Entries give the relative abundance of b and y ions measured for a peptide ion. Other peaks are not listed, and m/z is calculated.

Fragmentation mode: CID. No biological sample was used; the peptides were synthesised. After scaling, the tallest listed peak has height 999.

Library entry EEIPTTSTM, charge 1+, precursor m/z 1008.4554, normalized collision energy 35
338.138	2	y3
372.177	9	b3
439.186	13	y4
469.229	3	b4
540.233	14	y5
570.277	17	b5
637.286	999	y6
671.325	85	b6
750.370	128	y7
758.357	102	b7
859.404	119	b8
879.413	1	y8

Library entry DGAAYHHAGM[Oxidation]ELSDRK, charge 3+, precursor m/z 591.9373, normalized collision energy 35
173.056	58	b2
244.093	211	b3
253.140	8	y4++
303.214	206	y2
308.130	8	b6++
309.682	36	y5++
315.130	109	b4
374.203	30	y6++
376.659	28	b7++
412.178	44	b8++
418.241	76	y3
440.688	57	b9++
447.721	57	y7++
476.232	121	y8++
478.193	77	b5
505.273	433	y4
511.750	309	y9++
514.206	193	b10++
578.727	214	b11++
580.280	877	y10++
615.252	73	b6
618.357	122	y5
635.269	202	b12++
648.809	424	y11++
678.786	68	b13++
730.341	999	y12++
736.299	372	b14++
747.400	102	y6
752.311	116	b7
765.860	675	y13++
801.378	194	y14++
814.350	182	b15++
823.348	318	b8
829.889	119	y15++
880.370	28	b9
894.435	55	y7
951.456	85	y8
1022.494	42	y9
1027.405	27	b10
1159.552	36	y10
1269.532	1	b12

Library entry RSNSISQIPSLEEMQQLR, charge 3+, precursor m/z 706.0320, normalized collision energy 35
223.111	61	b4++
244.140	28	b2
272.664	19	y4++
288.203	85	y2
323.169	11	b6++
338.184	20	y5++
358.183	41	b3
387.199	56	b7++
402.705	21	y6++
416.262	139	y3
443.741	139	b8++
445.215	36	b4
492.267	45	b9++
544.320	232	y4
558.299	146	b5
567.285	45	y9++
592.325	330	b11++
615.811	999	y10++
645.331	89	b6
656.846	217	b12++
672.353	119	y11++
675.361	143	y5
721.368	170	b13++
773.390	280	b7
786.888	210	b14++
804.403	370	y6
836.440	28	y14++
850.917	289	b15++
879.956	47	y15++
886.474	627	b8
914.947	305	b16++
933.446	761	y7
971.489	529	b17++
980.494	43	y17++
983.527	36	b9
1046.530	39	y8
1070.559	82	b10
1133.562	37	y9
1183.643	38	b11
1230.615	362	y10
1312.686	5	b12
1343.699	10	y11

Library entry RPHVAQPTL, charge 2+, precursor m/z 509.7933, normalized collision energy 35
233.150	67	y2
254.161	643	b2
281.166	4	b5++
330.202	723	y3
345.196	84	b6++
383.216	3	y7++
391.220	34	b3
393.722	87	b7++
431.743	12	y8++
444.246	547	b8++
458.261	66	y4
490.288	119	b4
529.298	31	y5
561.326	143	b5
628.366	18	y6
689.384	999	b6
765.425	628	y7
862.478	2	y8
887.485	12	b8

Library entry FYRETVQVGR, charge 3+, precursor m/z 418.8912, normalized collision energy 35
166.108	10	y3++
175.119	120	y1
230.137	136	y4++
232.140	223	y2
279.672	55	y5++
298.645	26	b4++
311.139	45	b2
330.195	30	y6++
331.209	561	y3
349.169	88	b5++
398.703	498	b6++
459.267	999	y4
462.732	231	b7++
467.240	33	b3
472.767	232	y8++
512.267	121	b8++
540.777	43	b9++
554.299	109	y9++
558.336	47	y5
596.283	80	b4
659.383	7	y6
697.330	85	b5
796.399	139	b6
924.457	15	b7

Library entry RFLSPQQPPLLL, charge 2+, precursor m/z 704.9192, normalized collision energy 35
245.186	26	y2
304.177	5	b2
358.270	1	y3
365.206	1	b6++
417.261	42	b3
429.235	4	b7++
455.323	12	y4
477.761	10	b8++
504.293	124	b4
526.288	19	b9++
552.376	820	y5
582.830	283	b10++
639.372	999	b11++
680.434	42	y6
729.404	71	b6
808.493	2	y7
857.463	792	b7
905.545	106	y8
954.516	14	b8
992.578	38	y9
1051.568	2	b9
1105.662	3	y10
1164.652	72	b10
1252.730	1	y11
1277.736	2	b11